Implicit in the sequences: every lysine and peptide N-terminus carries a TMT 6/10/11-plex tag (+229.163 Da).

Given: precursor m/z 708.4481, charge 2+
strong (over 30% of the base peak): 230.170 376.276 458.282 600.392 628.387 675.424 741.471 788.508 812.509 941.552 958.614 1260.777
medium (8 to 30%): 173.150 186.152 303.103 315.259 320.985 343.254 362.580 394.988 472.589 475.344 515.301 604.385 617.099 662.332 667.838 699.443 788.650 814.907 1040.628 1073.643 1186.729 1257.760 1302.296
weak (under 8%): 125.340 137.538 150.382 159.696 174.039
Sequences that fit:
1) LDGIIAEVK - confident, 99%
Modified residues: only the fixed ones
Chemical formula: C59[13C]8H116N12[15N]2O18
Calculated monoisotopic mass: 1414.8801 Da
Matched intensity: 75%
Neutral mass: 1414.882 Da
Fragment ions:
m/z 376.276: y1 +K
m/z 475.344: y2 +V
m/z 604.385: y3 +E
m/z 675.424: y4 +A
m/z 788.508: y5 +I
m/z 958.614: y7 +GI
m/z 1073.643: y8 +D
m/z 343.254: b1 +L
m/z 458.282: b2 +D
m/z 515.301: b3 +G
m/z 628.387: b4 +I
m/z 741.471: b5 +I
m/z 812.509: b6 +A
m/z 941.552: b7 +E
m/z 1040.628: b8 +V
m/z 315.259: a1
m/z 600.392: a4
m/z 699.443: parent-H2O²⁺
m/z 230.170: intact tag

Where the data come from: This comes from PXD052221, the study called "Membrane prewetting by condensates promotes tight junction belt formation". The sample was taken from Canis lupus familiaris. Sample details: strain: MDCK-II. Cleavage enzyme: trypsin. Tandem mass spectra were obtained on Orbitrap Fusion Lumos.